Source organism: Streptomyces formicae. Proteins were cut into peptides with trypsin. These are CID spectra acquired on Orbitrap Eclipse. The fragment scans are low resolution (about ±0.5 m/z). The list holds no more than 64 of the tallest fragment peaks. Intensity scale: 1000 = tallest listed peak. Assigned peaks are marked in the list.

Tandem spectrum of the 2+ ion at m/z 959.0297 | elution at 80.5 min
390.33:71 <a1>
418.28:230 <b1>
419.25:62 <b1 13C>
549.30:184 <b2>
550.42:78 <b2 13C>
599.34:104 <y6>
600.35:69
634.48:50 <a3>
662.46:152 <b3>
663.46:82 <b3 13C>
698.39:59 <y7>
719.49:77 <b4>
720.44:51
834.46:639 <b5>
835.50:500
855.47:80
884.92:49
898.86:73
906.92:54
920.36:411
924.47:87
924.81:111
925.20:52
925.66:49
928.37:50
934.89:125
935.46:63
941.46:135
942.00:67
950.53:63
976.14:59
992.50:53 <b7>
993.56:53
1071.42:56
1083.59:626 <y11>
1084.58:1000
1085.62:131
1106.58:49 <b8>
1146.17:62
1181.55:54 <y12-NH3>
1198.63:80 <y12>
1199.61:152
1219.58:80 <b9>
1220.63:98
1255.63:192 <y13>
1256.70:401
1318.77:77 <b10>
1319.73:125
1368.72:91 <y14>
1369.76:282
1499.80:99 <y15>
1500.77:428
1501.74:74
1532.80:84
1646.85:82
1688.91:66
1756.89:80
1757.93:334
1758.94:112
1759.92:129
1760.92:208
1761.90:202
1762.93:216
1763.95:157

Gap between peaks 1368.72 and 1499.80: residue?
Measured gap 131.08 versus residue mass 131.04: a match to methionine (M).

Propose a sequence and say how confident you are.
{"[+304.2071]-LMLGDGTNIVGGVNPR": 0.99}

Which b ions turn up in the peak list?
b1, b2, b3, b4, b5, b7, b8, b9 and b10.

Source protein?
Succinate--CoA ligase [ADP-forming] subunit alpha (sucD, A0A291QEC2), residues 27 to 42.